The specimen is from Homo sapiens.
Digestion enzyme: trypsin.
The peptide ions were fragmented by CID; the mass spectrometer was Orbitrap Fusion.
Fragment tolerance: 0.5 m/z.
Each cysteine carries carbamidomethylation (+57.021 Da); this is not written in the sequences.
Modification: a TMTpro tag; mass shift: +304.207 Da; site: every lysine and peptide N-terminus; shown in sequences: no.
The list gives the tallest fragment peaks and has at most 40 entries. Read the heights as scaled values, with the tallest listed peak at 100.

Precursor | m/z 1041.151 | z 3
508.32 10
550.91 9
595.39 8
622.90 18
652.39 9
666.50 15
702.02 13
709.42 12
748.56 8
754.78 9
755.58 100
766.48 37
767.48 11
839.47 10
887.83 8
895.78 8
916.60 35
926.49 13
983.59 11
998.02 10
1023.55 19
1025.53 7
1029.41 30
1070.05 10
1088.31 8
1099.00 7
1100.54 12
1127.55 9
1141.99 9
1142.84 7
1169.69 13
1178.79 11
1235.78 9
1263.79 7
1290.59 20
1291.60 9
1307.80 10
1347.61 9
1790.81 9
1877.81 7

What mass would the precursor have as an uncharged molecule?
The m/z less the proton mass (1.00728), all multiplied by 3, is 3120.431 Da.

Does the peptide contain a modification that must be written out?
The answer is no.

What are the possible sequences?
* SGFGGESGGSYGGGEEASGSGGGYGGGSGK 0.99

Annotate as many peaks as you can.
{"508.32": "y2", "595.39": "y3", "652.39": "y4", "709.42": "y5", "766.48": "y6", "1100.54": "y10", "550.91": "y10^2", "622.90": "y12^2", "666.50": "y13^2", "702.02": "y14^2", "887.83": "y18^2", "916.60": "y19^2", "998.02": "y20^2", "1070.05": "y22^2", "1141.99": "y24^2", "1263.79": "y27^2", "839.47": "b6", "926.49": "b7", "983.59": "b8", "1127.55": "b10", "1290.59": "b11", "1347.61": "b12", "1790.81": "b17", "895.78": "b17^2", "1877.81": "b18", "1178.79": "b24^2", "1235.78": "b26^2", "1307.80": "b28^2", "748.56": "y6-H2O", "1025.53": "y9-H2O", "1169.69": "b24-H2O^2 or y11-H2O", "767.48": "y6 M+1", "1291.60": "b11 M+1"}

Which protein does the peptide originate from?
Keratin, type I cytoskeletal 9 (KRT9, P35527), residues 590 to 619.

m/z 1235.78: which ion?
The peak at m/z 1235.78 comes from b26^2, that is, the first 26 residues (SGFGGESGGSYGGGEEASGSGGGYGG), charge 2+.